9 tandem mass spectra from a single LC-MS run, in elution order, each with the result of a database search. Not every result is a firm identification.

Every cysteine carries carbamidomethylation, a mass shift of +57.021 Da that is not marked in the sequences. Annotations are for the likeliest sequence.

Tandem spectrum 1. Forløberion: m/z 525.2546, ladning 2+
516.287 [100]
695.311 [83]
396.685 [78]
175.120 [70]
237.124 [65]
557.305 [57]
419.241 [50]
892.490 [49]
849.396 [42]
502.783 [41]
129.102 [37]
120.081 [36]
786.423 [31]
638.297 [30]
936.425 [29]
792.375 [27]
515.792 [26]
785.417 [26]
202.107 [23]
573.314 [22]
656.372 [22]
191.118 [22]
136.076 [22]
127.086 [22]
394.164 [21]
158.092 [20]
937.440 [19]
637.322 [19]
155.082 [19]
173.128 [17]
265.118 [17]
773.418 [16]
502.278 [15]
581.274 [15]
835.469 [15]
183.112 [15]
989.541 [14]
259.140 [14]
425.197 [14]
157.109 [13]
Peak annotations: 120.081 -> imm F, 157.109 -> y1-H2O, 158.092 -> y1-NH3, 173.128 -> a2, 175.120 -> y1, 183.112 -> b2-H2O, 396.685 -> y8^2+, 425.197 -> y9^2+, 581.274 -> y5, 638.297 -> y6, 695.311 -> y7, 792.375 -> y8, 849.396 -> y9, 936.425 -> y10
Best hit: LSGPGGS[+27.9949]GSFR (confidence 0.45); LSGPGGSGS[+27.9949]FR (confidence 0.40)
The peaks do not settle the modification site.
Protein match: Alpha-internexin (Ina, P46660); Precursor neutral mass: 1048.495 Da

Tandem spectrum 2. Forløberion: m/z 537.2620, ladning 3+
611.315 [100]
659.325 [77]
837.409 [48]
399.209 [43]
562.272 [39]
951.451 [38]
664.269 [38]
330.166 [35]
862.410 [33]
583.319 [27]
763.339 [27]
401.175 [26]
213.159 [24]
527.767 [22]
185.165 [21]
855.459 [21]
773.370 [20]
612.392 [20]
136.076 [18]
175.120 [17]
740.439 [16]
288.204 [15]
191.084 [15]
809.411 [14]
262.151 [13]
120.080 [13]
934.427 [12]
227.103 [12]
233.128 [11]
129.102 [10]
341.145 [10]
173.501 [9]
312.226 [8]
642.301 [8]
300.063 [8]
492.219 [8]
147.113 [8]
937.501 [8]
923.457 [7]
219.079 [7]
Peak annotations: 136.076 -> imm Y, 175.120 -> y1, 227.103 -> internal PE, 262.151 -> y2, 330.166 -> y5^2+, 341.145 -> internal PEN, 399.209 -> y3, 401.175 -> b3, 562.272 -> y4, 583.319 -> a5, 611.315 -> b5, 642.301 -> y5-NH3, 659.325 -> y5, 773.370 -> y6, 809.411 -> a7, 837.409 -> b7, 923.457 -> a8, 934.427 -> b8-NH3, 951.451 -> b8
Best hit: [+27.9949]-TDRPLPENPYHSR (confidence 0.65); T[+27.9949]DRPLPENPYHSR (confidence 0.15)
The peaks do not settle the modification site.
Precursor neutral mass: 1608.764 Da

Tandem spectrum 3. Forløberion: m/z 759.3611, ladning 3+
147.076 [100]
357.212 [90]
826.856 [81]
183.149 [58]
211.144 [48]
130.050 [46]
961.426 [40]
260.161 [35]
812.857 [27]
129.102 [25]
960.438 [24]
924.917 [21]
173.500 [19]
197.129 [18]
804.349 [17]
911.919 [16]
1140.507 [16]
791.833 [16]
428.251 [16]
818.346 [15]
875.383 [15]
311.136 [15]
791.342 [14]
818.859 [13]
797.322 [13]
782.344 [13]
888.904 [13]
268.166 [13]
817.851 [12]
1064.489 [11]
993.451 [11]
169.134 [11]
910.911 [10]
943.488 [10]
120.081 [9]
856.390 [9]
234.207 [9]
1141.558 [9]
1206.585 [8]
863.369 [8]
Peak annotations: 120.081 -> imm F, 130.050 -> y1-NH3, 147.076 -> y1, 169.134 -> internal PV-CO, 183.149 -> internal PL-CO, 197.129 -> internal PV, 211.144 -> internal PL, 260.161 -> y2, 268.166 -> internal APV, 311.136 -> b3-H2O, 357.212 -> y3, 428.251 -> y4, 782.344 -> b13-H2O^2+, 791.342 -> b13^2+, 817.851 -> b14-H2O^2+, 818.346 -> b14-NH3^2+, 826.856 -> b14^2+, 856.390 -> b7, 875.383 -> b15^2+, 924.917 -> b16^2+, 960.438 -> b17^2+, 993.451 -> b8, 1140.507 -> b9
Best hit: [+27.9949]-DGKWQNVHFHCSGAPVAPLQ (confidence 0.55)
Precursor neutral mass: 2275.061 Da

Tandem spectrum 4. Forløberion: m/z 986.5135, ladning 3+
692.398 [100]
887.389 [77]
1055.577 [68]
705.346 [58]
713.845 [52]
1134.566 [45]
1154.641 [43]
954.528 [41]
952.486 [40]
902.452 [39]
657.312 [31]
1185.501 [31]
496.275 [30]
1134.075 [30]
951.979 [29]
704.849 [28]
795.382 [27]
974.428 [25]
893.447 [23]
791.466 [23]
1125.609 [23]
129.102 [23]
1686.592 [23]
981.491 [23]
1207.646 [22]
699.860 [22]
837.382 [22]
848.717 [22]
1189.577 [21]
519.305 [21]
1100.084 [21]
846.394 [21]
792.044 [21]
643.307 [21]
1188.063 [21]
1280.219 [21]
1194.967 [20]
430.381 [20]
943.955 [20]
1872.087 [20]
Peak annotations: -
Best hit: no confident match
Precursor neutral mass: 2956.519 Da

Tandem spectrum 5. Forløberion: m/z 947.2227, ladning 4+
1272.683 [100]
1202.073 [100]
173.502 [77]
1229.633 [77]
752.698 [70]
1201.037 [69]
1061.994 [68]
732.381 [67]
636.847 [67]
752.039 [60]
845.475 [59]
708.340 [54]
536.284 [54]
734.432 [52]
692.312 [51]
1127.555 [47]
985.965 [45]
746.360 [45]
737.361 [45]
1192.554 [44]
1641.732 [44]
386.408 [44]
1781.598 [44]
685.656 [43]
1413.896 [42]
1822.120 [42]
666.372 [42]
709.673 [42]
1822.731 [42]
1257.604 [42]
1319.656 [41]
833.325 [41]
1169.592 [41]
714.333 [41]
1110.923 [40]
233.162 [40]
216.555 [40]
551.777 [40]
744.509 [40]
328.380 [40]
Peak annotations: 536.284 -> b5, 636.847 -> y12^2+, 714.333 -> b21^3+, 732.381 -> y7, 737.361 -> b14^2+, 752.039 -> b22^3+, 845.475 -> y8, 1061.994 -> b21-H2O^2+, 1127.555 -> b22^2+, 1201.037 -> b23^2+, 1257.604 -> b24^2+, 1272.683 -> y12
Best hit: [+27.9949]-VISHAISEHVEDAGVHSGDATLM[+15.9949]LPTQTISQGAIEK (confidence 0.15); VIS[+27.9949]HAISEHVEDAGVHSGDATLM[+15.9949]LPTQTISQGAIEK (confidence 0.10)
The peaks do not settle the modification site.
Precursor neutral mass: 3784.862 Da

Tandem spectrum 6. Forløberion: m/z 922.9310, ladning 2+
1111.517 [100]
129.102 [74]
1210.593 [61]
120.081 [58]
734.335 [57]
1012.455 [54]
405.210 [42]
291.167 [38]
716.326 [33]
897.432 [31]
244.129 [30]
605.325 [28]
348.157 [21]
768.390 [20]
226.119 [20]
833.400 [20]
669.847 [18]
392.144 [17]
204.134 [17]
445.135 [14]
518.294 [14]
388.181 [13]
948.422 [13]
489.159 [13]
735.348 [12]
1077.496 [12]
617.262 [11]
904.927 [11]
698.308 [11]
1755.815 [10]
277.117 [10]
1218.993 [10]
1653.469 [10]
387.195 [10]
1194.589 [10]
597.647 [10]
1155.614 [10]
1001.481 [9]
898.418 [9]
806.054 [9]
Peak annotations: 120.081 -> imm F, 129.102 -> y1-H2O, 204.134 -> y2, 244.129 -> internal DK, 291.167 -> y3, 387.195 -> y4-H2O, 388.181 -> y4-NH3, 392.144 -> b3, 405.210 -> y4, 489.159 -> b4-H2O, 518.294 -> y5, 605.325 -> y6, 617.262 -> b5-H2O, 669.847 -> y12^2+, 716.326 -> b6-H2O, 734.335 -> b6, 768.390 -> y7, 833.400 -> b7, 897.432 -> y8, 948.422 -> b8, 1012.455 -> y9, 1111.517 -> y10, 1210.593 -> y11
Best hit: [+27.9949]-TDFDKVVDEYSLNSGK (confidence 0.80); T[+27.9949]DFDKVVDEYSLNSGK (confidence 0.05)
The peaks do not settle the modification site.
Protein match: Hexokinase-1 (Hk1, P17710); Precursor neutral mass: 1843.847 Da

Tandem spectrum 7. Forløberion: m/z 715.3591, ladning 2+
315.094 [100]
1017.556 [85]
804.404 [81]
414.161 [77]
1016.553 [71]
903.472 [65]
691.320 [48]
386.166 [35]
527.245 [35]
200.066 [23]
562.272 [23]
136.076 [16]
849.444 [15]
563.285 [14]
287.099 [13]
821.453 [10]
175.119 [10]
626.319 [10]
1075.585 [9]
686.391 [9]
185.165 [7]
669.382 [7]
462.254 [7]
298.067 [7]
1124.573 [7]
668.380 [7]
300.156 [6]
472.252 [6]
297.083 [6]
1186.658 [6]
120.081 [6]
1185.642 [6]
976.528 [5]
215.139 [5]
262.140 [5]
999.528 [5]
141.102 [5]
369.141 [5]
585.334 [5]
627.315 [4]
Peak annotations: 175.119 -> y1, 200.066 -> b2, 287.099 -> a3, 297.083 -> b3-H2O, 298.067 -> b3-NH3, 315.094 -> b3, 386.166 -> a4, 414.161 -> b4, 527.245 -> b5, 562.272 -> y4, 626.319 -> b6, 691.320 -> y5, 804.404 -> y6, 903.472 -> y7, 999.528 -> y8-NH3, 1016.553 -> y8, 1017.556 -> y8 isotope
Best hit: [+27.9949]-GNDVLVIECNLR (confidence 0.85)
Protein match: Carbamoyl-phosphate synthase [ammonia], mitochondrial (Cps1, Q8C196); Precursor neutral mass: 1428.704 Da; Stretches of unproven order: G1-N2, C9-L11

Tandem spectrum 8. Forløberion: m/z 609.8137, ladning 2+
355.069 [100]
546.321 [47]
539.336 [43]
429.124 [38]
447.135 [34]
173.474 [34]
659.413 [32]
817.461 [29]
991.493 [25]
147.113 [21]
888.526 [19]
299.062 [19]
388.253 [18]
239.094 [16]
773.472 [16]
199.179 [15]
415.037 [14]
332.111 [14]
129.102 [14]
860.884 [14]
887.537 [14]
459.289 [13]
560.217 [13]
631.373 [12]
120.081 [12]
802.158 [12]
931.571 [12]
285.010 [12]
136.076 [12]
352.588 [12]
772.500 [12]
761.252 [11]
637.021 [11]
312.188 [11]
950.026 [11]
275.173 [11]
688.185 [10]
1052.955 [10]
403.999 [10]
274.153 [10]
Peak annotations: 129.102 -> y1-H2O, 147.113 -> y1, 275.173 -> y2, 332.111 -> b3, 388.253 -> y3, 429.124 -> b4-H2O, 447.135 -> b4, 459.289 -> y4, 546.321 -> y5, 560.217 -> b5, 659.413 -> y6, 772.500 -> y7, 887.537 -> y8
Best hit: [+27.9949]-SSEDLLSALQK (confidence 0.85)
Protein match: Unconventional myosin-VI (Myo6, Q64331); Precursor neutral mass: 1217.613 Da; Stretches of unproven order: S1-E3

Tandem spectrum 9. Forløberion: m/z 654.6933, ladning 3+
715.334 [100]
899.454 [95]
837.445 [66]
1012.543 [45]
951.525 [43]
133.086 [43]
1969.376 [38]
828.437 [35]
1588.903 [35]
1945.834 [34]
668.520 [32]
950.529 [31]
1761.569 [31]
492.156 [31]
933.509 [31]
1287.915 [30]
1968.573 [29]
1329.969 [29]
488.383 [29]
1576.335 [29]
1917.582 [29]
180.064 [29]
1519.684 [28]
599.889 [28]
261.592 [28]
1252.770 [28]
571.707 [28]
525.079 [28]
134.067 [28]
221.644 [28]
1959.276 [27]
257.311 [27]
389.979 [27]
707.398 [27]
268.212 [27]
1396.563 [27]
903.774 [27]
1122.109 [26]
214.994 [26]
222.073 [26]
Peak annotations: 715.334 -> b7, 837.445 -> y7, 899.454 -> b9, 933.509 -> y8-NH3, 950.529 -> y8, 1012.543 -> b10
Best hit: [+27.9949]-RTAVDSGIALLTNFQVTK (confidence 0.15); RTAVDS[+27.9949]GIALLTNFQVTK (confidence 0.10); RT[+27.9949]AVDSGIALLTNFQVTK (confidence 0.05)
The peaks do not settle the modification site.
Precursor neutral mass: 1961.058 Da

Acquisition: Sampled organism(s): Mus musculus. Conditions of this sample: strain: CD-1 IGS. The proteins underwent trypsin digestion. The mass spectrometer was Orbitrap Fusion.